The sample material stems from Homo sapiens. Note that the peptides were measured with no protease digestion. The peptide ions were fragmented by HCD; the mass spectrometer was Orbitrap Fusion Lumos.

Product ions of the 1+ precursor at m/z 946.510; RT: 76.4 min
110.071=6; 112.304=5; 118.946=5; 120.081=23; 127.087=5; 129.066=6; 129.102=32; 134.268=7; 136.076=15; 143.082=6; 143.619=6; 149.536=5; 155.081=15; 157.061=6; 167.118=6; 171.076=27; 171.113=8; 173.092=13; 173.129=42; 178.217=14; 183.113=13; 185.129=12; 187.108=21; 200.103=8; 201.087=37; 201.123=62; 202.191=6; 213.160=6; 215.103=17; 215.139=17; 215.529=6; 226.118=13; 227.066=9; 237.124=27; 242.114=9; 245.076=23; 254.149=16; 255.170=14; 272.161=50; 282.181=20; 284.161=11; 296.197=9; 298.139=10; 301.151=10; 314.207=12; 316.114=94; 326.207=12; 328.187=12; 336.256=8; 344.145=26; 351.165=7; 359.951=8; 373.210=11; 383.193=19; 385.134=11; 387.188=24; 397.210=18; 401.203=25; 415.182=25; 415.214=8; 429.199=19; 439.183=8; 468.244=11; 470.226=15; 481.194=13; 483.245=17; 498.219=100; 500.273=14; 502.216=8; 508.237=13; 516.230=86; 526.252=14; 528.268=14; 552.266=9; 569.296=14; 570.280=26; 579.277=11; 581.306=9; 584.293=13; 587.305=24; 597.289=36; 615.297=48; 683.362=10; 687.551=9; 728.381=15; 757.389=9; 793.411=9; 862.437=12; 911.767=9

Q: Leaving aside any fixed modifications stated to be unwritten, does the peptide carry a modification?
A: Modifications to report: none.

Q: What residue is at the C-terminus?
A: Valine, symbol V.

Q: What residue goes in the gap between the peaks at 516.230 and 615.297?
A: The match is valine (V): gap 99.067, residue mass 99.068.

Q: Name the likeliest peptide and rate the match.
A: SLAEDVLTV
How sure: 0.98

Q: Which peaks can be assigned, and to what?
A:
173.129 → a2
201.123 → b2
272.161 → b3
314.207 → y3-18
316.114 → int AED
328.187 → int DVL
344.145 → int EDV
373.210 → a4
383.193 → b4-18
401.203 → b4
415.182 → int AEDV
429.199 → int LAED
498.219 → b5-18
516.230 → b5
587.305 → a6
597.289 → b6-18
615.297 → b6
728.381 → b7

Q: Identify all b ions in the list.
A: b2, b3, b4, b5, b6 and b7.

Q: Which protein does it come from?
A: Alpha-1-syntrophin (SNTA1, Q13424), residues 34 to 42.

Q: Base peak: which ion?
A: m/z 498.219 = b5-18; the first 5 residues (SLAED), charge 1+ after loss of water.

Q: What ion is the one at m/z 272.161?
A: m/z 272.161 = b3; the first 3 residues (SLA), charge 1+.